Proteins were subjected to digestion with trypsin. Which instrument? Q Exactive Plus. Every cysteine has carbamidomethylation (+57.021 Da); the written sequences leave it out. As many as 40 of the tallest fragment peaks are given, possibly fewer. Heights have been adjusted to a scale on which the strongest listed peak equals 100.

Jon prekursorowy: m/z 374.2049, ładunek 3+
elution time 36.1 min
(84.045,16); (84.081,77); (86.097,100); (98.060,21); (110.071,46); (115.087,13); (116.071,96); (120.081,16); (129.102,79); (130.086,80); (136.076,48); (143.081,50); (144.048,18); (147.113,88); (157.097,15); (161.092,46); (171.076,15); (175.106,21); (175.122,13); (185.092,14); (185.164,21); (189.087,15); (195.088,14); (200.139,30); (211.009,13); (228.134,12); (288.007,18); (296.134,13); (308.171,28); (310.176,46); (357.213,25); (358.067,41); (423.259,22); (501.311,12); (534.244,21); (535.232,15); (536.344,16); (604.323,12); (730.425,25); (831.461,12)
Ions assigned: y1 = 147.113; y2 = 310.176; y3 = 423.259; y4 = 536.344; y6 = 730.425; b2 = 189.087; y1-H2O = 129.102; y1-NH3 = 130.086; b2-H2O = 171.076; a2 = 161.092; internal-GH = 195.088; internal-TGH = 296.134; internal-GHI = 308.171; Imm-K-NH3 = 84.081; Imm-L/I = 86.097; Imm-H = 110.071; Imm-Y = 136.076
Candidate: STTTGHIIYK, probability 50%; STTTGHLIYK, probability 50%
Measured neutral mass: 1119.593 Da